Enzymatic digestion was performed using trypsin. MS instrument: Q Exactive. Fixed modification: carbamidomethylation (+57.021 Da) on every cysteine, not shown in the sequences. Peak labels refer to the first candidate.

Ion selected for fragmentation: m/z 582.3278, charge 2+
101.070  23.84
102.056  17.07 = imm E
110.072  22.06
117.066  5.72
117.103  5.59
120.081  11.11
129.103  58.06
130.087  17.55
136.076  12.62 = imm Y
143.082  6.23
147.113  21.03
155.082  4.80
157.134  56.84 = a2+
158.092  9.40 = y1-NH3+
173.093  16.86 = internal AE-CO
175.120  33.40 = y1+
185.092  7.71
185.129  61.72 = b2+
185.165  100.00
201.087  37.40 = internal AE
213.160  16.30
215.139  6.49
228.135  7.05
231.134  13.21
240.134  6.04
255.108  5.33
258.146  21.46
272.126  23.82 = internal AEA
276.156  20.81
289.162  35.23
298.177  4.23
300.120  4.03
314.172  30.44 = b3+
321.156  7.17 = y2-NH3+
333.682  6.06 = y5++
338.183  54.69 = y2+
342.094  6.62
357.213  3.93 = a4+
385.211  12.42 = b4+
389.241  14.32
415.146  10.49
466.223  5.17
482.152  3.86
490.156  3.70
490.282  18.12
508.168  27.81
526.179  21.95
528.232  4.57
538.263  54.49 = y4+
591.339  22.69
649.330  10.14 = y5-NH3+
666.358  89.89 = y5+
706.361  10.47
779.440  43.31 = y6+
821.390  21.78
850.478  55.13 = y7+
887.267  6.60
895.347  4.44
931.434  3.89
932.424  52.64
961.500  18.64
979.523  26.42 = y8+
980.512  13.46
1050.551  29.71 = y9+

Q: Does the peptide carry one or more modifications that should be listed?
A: No reportable modification.

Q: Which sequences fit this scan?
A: LAEAIKAEYR
Certainty: high

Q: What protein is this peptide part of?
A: Cytosol non-specific dipeptidase (HMPREF9195_00954, A0AA87TF44, Treponema medium), residues 278 to 287.

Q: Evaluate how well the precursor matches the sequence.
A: Computed m/z 582.3246, giving +5.5 ppm error.

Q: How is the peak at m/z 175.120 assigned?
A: At m/z 175.120: y1+, corresponding to the last residue (R), charge 1+.

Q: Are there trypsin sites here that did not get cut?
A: 1 missed, following K6.